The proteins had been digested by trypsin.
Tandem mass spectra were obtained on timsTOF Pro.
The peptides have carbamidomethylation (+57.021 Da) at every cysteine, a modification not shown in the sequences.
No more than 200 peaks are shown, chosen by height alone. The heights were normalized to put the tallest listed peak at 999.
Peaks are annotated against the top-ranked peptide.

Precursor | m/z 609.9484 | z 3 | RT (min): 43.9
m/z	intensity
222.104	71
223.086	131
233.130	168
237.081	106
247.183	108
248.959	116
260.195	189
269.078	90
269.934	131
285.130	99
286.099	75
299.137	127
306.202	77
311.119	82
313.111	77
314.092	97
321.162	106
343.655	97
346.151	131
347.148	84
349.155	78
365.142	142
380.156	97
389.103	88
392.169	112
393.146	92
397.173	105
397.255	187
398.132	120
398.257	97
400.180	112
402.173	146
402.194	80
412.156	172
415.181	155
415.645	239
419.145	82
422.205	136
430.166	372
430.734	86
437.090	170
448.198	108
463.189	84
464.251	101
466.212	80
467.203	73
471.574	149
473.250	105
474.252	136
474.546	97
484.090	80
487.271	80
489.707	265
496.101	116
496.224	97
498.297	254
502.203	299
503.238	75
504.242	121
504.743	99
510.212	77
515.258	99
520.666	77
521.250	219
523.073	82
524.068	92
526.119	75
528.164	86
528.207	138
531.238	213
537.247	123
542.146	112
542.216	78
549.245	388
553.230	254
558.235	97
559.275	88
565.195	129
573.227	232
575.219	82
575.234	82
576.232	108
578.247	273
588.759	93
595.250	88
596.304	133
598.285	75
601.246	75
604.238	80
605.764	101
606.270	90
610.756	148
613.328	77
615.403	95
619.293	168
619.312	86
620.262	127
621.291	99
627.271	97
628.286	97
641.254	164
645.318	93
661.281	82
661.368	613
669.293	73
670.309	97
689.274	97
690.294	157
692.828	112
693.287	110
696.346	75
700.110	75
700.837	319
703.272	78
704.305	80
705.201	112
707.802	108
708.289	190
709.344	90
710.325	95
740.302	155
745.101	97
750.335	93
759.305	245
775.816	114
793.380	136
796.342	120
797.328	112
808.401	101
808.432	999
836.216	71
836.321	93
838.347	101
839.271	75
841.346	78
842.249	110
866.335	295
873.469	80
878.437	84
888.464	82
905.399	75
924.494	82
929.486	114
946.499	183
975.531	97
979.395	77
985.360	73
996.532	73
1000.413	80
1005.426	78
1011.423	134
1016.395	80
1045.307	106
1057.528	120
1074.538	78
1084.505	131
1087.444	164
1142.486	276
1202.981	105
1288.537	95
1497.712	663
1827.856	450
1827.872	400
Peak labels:
808.43: y6
1497.71: y11
661.37: y5
549.25: int HFYT
700.84: y10^2+
866.34: b7-NH3
498.30: y4
553.23: int PYYE
573.23: b5-H2O
260.20: y2
397.26: y3
619.29: y9^2+
1057.53: y8-NH3
775.82: b12-H2O^2+
448.20: int HFY
473.25: y7^2+
464.25: y7-H2O^2+
515.26: int YTHL
314.09: b3-NH3
398.26: y3 13C
575.23: b9-H2O^2+
1074.54: y8
313.11: b3-H2O
Best hit: QDSPYYEHFYTHLK 99%
Chemical formula: C86H114N20O25
Calculated monoisotopic mass: 1826.8264 Da
Mass error: -1.7 ppm
Matched intensity: 25%
Cleavages seen: 10 of 13
Residues whose order the peaks leave open: Q1-S3, L13-K14